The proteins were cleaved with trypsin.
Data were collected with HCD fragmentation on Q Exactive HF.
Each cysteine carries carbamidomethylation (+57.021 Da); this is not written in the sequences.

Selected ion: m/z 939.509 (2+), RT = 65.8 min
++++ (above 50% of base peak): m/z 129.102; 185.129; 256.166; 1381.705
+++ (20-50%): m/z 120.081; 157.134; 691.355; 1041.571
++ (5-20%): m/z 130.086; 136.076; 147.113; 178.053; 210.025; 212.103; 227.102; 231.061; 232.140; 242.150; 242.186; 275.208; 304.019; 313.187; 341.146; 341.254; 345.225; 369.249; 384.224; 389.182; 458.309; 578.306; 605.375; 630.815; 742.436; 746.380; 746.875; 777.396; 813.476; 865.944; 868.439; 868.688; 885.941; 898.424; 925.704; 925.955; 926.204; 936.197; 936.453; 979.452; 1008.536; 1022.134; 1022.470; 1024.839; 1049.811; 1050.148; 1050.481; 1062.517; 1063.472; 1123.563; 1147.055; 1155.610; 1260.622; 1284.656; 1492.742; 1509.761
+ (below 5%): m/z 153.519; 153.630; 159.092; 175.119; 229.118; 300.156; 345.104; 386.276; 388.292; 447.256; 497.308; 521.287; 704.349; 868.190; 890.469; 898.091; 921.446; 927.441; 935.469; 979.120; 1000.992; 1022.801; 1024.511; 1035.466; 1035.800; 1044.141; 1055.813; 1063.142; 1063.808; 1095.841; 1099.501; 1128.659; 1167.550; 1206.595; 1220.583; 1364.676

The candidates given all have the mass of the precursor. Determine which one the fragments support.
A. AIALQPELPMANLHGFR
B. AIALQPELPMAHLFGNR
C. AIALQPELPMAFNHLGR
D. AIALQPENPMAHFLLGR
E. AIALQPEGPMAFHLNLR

(D)
Counting the matched b and y ions gives 11 for A, 11 for B, 13 for C, 19 for D and 12 for E.

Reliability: confident
Fragment assignments: 175.119 = y_1+ | 232.140 = y_2+ | 345.225 = y_3+ | 458.309 = y_4+ | 605.375 = y_5+ | 742.436 = y_6+ | 813.476 = y_7+ | 1041.571 = y_9+ | 521.287 = y_9++ | 1155.610 = y_10+ | 578.306 = y_10++ | 1284.656 = y_11+ | 1381.705 = y_12+ | 691.355 = y_12++ | 1509.761 = y_13+ | 185.129 = b_2+ | 256.166 = b_3+ | 369.249 = b_4+ | 497.308 = b_5+ | 1364.676 = y_12-NH3+ | 1492.742 = y_13-NH3+ | 746.380 = y_13-H2O++ | 746.875 = y_13-NH3++ | 157.134 = a_2+ | 341.254 = a_4+ | 212.103 = int NP | 227.102 = int PE | 242.150 = int LQ | 313.187 = int ALQ | 341.146 = int PEN | 120.081 = immonium F